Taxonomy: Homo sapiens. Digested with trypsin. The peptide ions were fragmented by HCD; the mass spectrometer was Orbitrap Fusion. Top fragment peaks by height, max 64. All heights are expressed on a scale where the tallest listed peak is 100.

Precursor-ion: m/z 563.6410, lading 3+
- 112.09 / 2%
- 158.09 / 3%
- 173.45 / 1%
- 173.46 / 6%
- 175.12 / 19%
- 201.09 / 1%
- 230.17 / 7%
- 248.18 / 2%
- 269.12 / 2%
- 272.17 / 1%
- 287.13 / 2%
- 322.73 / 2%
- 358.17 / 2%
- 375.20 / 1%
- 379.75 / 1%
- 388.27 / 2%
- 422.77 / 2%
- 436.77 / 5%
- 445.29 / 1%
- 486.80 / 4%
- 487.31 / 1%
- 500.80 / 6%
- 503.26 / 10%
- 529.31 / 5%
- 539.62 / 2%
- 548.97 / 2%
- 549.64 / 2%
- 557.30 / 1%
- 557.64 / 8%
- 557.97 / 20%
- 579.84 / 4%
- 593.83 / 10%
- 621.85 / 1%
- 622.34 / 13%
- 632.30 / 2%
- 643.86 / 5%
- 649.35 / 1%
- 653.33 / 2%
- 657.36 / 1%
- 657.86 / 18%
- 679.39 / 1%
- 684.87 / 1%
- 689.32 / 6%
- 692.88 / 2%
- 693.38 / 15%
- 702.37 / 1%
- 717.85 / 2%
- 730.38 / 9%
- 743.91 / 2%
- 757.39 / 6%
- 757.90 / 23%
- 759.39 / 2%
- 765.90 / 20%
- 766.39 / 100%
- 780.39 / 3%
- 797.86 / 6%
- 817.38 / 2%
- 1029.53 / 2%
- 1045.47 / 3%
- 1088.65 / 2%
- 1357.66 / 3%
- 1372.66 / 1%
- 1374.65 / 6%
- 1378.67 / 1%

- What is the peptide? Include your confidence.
  (+229.16)-GK(+229.16)GGNQGEGAAER
Certainty: almost certain

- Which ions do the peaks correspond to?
  112.09,immonium R-NH3
158.09,y(1)-NH3
175.12,y(1)
201.09,int(AE)
230.17,intact tag
287.13,y(2)-NH3
322.73,b(2)^2+
358.17,y(3)-NH3
375.20,y(3)
379.75,b(4)^2+
436.77,b(5)^2+
500.80,b(6)^2+
503.26,y(5)
529.31,b(7)^2+
557.64,p-H2O^3+
557.97,p-NH3^3+
593.83,b(8)^2+
622.34,b(9)^2+
632.30,y(6)
649.35,b(10)-NH3^2+
657.86,b(10)^2+
684.87,b(11)-NH3^2+
689.32,y(7)
693.38,b(11)^2+
757.90,b(12)^2+
817.38,y(8)
1045.47,y(11)

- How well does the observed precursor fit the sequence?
  Calculation gives m/z 563.6409, hence an error of +0.3 ppm.